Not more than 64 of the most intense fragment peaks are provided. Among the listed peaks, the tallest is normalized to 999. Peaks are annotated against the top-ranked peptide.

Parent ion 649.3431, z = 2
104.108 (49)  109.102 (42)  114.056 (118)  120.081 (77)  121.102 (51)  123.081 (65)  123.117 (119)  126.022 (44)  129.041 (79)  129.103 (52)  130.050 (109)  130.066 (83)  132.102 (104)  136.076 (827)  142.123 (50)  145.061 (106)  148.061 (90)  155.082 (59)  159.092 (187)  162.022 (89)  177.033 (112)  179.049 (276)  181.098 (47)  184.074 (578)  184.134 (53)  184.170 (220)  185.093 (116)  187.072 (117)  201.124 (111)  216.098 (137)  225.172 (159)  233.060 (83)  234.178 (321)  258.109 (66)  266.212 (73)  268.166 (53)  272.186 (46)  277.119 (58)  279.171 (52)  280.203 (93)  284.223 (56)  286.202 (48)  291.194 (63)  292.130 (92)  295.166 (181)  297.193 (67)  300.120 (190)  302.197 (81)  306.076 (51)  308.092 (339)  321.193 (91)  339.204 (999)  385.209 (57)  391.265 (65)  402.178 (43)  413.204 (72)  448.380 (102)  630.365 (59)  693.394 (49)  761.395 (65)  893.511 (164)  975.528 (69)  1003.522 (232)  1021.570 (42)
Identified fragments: y1 at 132.10 | y2 at 295.17 | y5 at 693.39 | y7 at 893.51 | y8 at 1021.57 | b1 at 114.06 | b2 at 277.12 | b6 at 761.40 | b8 at 1003.52 | a8 at 975.53 | Y immonium at 136.08
Call: [+42.0106]-AYQSLRLEYL (prob. 0.99)
Mass error: +0.2 ppm
Explained intensity: 23%
Organism: Mus musculus
Observed mass: 1296.672 Da

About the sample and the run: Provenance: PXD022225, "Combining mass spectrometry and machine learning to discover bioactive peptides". The sample comes from Mus musculus. Heat-stabilized tissue extracted with 0.5% acetic acid or 6 M urea, 10 kDa MWCO filtration, C8 StageTips, no reduction/alkylation; nano-LC C18 160 min gradient on Q Exactive/QE HF, top6 HCD DDA. Conditions of this sample: material: liver; strain: C57BL/KS; genotype: Lepr db/+; health: lean control; time: age 15 weeks. These are peptides measured without any protease digest. Fragmentation was carried out by HCD.